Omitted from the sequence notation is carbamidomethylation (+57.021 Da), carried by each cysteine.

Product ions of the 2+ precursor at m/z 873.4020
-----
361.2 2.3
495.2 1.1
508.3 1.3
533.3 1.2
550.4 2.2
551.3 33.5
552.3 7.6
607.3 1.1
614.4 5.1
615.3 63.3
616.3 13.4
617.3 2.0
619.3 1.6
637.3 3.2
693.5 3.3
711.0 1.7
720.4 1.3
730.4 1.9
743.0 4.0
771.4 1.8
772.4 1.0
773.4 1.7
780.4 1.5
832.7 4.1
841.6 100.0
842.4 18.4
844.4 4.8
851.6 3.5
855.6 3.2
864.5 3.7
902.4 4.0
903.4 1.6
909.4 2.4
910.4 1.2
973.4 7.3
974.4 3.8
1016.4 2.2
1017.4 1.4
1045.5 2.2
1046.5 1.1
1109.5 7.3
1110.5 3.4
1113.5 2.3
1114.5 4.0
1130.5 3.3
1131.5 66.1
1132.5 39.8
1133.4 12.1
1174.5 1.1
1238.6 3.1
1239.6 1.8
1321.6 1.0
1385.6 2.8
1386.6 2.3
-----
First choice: TCVFEK[Label:13C(6)15N(2)]ENDPSVM[Oxidation]R[Label:13C(6)15N(4)]
Estimated confidence: 0.99
Other possibilities: n/a
Mods: a heavy SILAC label on K6, oxidation on M13 and a heavy SILAC label on R14
Elemental formula: C59[13C]12H114N14[15N]6O26S2
Mass error: +0.9 ppm
Matched intensity: 54%
Bond coverage: 8 of 13
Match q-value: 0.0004
Protein: Acetyl-CoA carboxylase 1 (ACACA, Q13085)
Neutral mass: 1744.789 Da
Matched peaks:
b3 361.2
b4 508.3
y5 615.3
y5 isotope 616.3
b5 637.3
y11++ 693.5
y6 730.4
y12++ 743.0
b6 773.4
y7 844.4
prec-H2O++ 864.5
b7 902.4
b7 isotope 903.4
y8 973.4
y8 isotope 974.4
b8 1016.4
b8 isotope 1017.4
y9 1109.5
y9 isotope 1110.5
b9-H2O 1113.5
b9-NH3 1114.5
b9 1131.5
b9 isotope 1132.5
y10 1238.6
y10 isotope 1239.6
y11 1385.6

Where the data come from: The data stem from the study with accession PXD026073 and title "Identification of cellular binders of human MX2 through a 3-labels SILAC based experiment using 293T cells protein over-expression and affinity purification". Species of origin: Homo sapiens. Experimental condition: strain: 293T; material: cell lysate; extract: streptavidin affinity purification. Peptides were produced with trypsin as the protease. For these measurements the instrument was LTQ Orbitrap Velos. Fragments were measured at unit resolution, so match them within 0.5 m/z.